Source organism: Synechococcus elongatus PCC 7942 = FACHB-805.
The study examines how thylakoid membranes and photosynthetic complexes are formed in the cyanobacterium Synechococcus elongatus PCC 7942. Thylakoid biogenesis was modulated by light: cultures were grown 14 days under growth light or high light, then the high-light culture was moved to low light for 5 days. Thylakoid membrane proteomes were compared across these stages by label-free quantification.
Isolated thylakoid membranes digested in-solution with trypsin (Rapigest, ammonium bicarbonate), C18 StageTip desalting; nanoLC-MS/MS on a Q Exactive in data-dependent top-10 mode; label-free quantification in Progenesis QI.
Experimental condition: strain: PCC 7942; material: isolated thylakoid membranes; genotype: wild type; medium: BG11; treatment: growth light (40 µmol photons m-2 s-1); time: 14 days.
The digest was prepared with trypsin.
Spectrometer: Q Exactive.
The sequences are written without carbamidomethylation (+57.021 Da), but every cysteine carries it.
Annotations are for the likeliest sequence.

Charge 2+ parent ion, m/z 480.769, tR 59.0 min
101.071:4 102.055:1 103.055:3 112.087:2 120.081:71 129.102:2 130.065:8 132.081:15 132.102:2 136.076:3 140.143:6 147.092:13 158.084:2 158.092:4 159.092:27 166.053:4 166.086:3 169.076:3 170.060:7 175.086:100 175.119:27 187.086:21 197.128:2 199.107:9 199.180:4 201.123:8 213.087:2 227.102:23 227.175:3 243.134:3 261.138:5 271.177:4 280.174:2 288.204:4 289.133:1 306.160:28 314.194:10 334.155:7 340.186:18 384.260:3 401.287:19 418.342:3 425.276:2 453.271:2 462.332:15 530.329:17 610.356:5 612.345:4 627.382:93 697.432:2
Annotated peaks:
ion	m/z
y1 +R	175.12
y2 +I	288.20
y3 +L	401.29
y4 +E	530.33
y5 +P	627.38
y5 2+	314.19
b2 +FW	334.16
y1-NH3	158.09
y2-NH3	271.18
y3-NH3	384.26
y5-NH3	610.36
a2	306.16
internal-PE-CO	199.11
internal-LI-CO	199.18
internal-PE	227.10
internal-LI	227.18
internal-EL	243.13
internal-PEL	340.19
internal-PELI	453.27
imm(E)	102.06
imm(R-NH3)	112.09
imm(F)	120.08
imm(W)	159.09
Best candidate: FWPELIR 99%
Chemical formula: C48H69N11O10; Theoretical neutral mass: 959.5229 Da; Bond coverage: 5 of 6; Species: Synechococcus elongatus